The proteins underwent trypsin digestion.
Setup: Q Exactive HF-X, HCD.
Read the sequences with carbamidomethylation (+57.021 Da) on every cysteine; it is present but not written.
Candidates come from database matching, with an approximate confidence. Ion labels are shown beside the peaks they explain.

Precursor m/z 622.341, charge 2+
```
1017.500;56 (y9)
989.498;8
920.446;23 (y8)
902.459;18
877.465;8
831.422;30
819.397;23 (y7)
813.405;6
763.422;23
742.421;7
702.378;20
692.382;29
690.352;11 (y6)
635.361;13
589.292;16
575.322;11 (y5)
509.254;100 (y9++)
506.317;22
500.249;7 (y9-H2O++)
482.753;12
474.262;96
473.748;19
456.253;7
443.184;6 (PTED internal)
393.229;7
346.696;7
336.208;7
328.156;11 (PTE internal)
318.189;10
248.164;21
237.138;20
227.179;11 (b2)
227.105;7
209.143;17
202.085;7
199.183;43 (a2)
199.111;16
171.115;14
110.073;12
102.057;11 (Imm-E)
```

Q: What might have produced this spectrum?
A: IIPTEDAELSR [99%]
Apparently also in the isolation window: HVVGLEGANSAEIDPETK/3 at m/z 622.65, with 237.14 is b2; 248.16 is y2; 336.21 is b3; 393.23 is b4; 474.26 is y4; 506.32 is b5; 589.29 is y5; 635.36 is b6; 692.38 is b7; 702.38 is y6; 763.42 is b8; 831.42 is y7; 877.47 is b9; 902.46 is y8; 989.50 is y9